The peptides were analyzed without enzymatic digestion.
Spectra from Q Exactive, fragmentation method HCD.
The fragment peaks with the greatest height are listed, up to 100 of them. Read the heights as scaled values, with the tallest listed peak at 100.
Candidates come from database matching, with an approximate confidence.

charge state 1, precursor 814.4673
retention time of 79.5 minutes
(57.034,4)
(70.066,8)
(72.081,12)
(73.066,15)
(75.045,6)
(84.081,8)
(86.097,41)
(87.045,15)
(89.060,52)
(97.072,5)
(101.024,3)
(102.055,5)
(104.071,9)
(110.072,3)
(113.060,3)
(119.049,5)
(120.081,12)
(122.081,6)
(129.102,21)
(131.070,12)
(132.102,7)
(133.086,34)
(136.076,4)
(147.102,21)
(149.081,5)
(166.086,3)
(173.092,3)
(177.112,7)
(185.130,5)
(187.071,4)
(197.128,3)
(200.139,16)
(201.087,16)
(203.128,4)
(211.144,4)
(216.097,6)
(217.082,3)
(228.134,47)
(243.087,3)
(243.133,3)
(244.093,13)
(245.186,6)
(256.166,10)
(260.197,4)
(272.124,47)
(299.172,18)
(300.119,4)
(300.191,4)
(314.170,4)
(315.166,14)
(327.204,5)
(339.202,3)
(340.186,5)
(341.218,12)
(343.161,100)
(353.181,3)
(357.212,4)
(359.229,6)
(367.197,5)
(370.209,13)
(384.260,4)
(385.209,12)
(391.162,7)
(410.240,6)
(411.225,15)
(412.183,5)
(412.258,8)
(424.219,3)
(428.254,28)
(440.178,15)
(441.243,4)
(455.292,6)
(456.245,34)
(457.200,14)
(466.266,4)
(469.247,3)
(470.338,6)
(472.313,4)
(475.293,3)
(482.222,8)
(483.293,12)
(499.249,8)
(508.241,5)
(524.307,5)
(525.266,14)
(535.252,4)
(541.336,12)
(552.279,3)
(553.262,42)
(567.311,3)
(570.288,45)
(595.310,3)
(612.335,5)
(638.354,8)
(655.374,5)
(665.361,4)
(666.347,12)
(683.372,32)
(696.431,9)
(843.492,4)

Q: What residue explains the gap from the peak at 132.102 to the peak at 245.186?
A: The spacing comes out at 113.084. That corresponds to leucine or isoleucine (L/I), residue mass 113.084.

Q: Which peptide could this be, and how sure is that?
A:
* AEAAINIL [99%]

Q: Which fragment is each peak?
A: imm L/I = 86.10, imm E = 102.06, y1 = 132.10, a2 = 173.09, b2 = 201.09, y2 = 245.19, internal AAI = 256.17, b3 = 272.12, internal AIN = 299.17, a4 = 315.17, y3-H2O = 341.22, b4 = 343.16, y3 = 359.23, internal AAIN = 370.21, internal EAAI = 385.21, internal AINI = 412.26, a5 = 428.25, y4-NH3 = 455.29, b5 = 456.25, y4 = 472.31, b6-H2O = 552.28, b6-NH3 = 553.26, b6 = 570.29, a7 = 655.37, b7-H2O = 665.36, b7-NH3 = 666.35, b7 = 683.37

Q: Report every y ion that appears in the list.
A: y1, y2, y3 and y4.

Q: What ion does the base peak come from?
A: At m/z 343.161 the ion is b4, which denotes the first 4 residues (AEAA), charge 1+.